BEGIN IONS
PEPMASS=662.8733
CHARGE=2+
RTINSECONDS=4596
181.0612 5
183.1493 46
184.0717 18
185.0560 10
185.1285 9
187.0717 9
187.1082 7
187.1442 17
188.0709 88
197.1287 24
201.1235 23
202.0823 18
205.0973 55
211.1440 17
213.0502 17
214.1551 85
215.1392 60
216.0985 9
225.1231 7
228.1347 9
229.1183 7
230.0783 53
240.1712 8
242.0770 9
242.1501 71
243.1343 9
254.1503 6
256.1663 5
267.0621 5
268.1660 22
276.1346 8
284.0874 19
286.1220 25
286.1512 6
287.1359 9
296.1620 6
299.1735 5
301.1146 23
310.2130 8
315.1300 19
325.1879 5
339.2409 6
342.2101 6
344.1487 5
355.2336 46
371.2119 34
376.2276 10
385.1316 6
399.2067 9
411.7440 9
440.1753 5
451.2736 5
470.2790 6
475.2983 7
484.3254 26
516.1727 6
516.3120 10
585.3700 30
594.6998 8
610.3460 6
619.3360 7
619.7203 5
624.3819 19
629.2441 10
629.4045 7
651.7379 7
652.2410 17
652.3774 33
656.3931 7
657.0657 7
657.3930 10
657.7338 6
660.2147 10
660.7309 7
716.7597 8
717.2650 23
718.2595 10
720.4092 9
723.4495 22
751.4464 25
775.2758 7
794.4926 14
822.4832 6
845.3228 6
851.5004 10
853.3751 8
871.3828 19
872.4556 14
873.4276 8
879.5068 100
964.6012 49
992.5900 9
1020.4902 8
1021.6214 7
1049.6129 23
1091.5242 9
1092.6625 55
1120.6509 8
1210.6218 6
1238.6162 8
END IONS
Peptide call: REPLGVVAGIGAW, 99%
Chemical formula: C61H97N17O16
Calculated monoisotopic mass: 1323.7299 Da
Precursor mass error: +1.6 ppm
Share of listed intensity explained: 23%
Measured neutral mass: 1323.732 Da
Order not fixed by the main ion series: R1-E2, P3-V6
Peak annotations: y1+ = 205.0973, y2+ = 276.1346, b2+ = 286.1512, b6+ = 652.3774, b7+ = 751.4464, b7++ = 376.2276, b8+ = 822.4832, b8++ = 411.7440, b9+ = 879.5068, b10+ = 992.5900, b11+ = 1049.6129, b12+ = 1120.6509, a6+ = 624.3819, a7+ = 723.4495, a8+ = 794.4926, a10+ = 964.6012, a11+ = 1021.6214

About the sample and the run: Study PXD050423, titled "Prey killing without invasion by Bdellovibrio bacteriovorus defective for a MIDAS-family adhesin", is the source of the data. Conditions of this sample: organism: Escherichia coli prey with Bdellovibrio bacteriovorus predator; strain: B. bacteriovorus HD100 Δbd0875 on E. coli S17-1; material: empty bdelloplasts enriched by Percoll gradient; genotype: predator deletion of bd0875 (MIDAS adhesin). The digestion used trypsin. The spectra come from Q Exactive, and fragmentation was by HCD.